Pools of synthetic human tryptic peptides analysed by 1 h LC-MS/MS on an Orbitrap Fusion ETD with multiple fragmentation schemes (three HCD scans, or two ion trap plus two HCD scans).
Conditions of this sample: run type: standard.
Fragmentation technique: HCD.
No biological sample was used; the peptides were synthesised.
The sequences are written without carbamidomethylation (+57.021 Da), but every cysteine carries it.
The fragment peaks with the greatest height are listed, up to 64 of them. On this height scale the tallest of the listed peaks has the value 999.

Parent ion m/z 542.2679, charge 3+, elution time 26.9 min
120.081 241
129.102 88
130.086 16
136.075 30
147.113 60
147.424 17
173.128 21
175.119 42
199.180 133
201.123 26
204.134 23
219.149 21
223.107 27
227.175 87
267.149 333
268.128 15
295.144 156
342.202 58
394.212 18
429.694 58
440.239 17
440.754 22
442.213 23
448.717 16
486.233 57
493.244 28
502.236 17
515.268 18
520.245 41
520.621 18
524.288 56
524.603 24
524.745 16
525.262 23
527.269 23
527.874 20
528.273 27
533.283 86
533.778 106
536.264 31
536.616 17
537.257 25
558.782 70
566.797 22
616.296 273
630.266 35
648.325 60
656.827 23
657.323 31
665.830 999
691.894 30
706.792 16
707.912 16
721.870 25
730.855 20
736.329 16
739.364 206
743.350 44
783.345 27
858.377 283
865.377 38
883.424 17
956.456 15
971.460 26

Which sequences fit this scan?
FFVDSCTLKSHQR
How sure: firm, 99%
Alternative assignments: none

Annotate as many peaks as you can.
120.081  imm. F
175.119  y1
267.149  a2
295.144  b2
394.212  b3
440.239  y3
493.244  y12^3
515.268  y8^2
527.269  y4
536.264  precursor-H2O^3
558.782  y9^2
616.296  y10^2
656.827  y11-H2O^2
657.323  y11-NH3^2
665.830  y11^2
730.855  y12-NH3^2
739.364  y12^2